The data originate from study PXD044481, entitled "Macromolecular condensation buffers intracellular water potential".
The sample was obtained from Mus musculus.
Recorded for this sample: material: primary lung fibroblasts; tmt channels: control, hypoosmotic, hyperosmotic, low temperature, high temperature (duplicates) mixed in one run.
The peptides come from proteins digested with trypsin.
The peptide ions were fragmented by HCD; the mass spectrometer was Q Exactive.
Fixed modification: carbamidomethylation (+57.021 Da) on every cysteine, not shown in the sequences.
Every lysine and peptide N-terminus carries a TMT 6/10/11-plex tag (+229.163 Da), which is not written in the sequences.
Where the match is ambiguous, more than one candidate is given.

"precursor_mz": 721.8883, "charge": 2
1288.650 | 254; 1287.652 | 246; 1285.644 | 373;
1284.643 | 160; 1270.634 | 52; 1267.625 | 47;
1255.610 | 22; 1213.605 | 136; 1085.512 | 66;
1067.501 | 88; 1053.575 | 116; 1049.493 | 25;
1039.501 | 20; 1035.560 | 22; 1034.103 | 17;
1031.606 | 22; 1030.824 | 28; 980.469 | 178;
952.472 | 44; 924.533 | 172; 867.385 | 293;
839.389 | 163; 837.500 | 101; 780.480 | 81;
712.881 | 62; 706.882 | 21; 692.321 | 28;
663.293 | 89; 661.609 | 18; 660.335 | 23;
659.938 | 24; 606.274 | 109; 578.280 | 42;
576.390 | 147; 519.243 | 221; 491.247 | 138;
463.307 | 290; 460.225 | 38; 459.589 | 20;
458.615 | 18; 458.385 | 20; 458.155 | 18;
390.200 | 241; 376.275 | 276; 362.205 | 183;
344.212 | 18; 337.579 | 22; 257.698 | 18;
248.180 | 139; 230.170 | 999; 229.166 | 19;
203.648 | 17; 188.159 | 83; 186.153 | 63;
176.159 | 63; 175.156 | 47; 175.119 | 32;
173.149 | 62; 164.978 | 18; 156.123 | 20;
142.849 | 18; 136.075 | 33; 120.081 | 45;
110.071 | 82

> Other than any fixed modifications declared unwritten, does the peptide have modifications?
Modifications to report: none.

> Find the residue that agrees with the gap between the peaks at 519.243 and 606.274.
Taking the difference yields 87.031, in agreement with serine (S), residue mass 87.032.

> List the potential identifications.
CESGGFLSK - 99%

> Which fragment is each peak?
imm(F) = 120.081; whole tag = 230.170; a1 = 362.205; y1 = 376.275; b1 = 390.200; y2 = 463.307; a2 = 491.247; b2 = 519.243; y3 = 576.390; a3 = 578.280; b3 = 606.274; b4 = 663.293; precursor-H2O^2 = 712.881; y5 = 780.480; y6 = 837.500; a6 = 839.389; b6 = 867.385; y7 = 924.533; a7 = 952.472; b7 = 980.469; y8-H2O = 1035.560; a8 = 1039.501; b8-H2O = 1049.493; y8 = 1053.575; b8 = 1067.501

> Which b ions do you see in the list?
b1, b2, b3, b4, b6, b7 and b8.

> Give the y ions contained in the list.
y1, y2, y3, y5, y6, y7 and y8.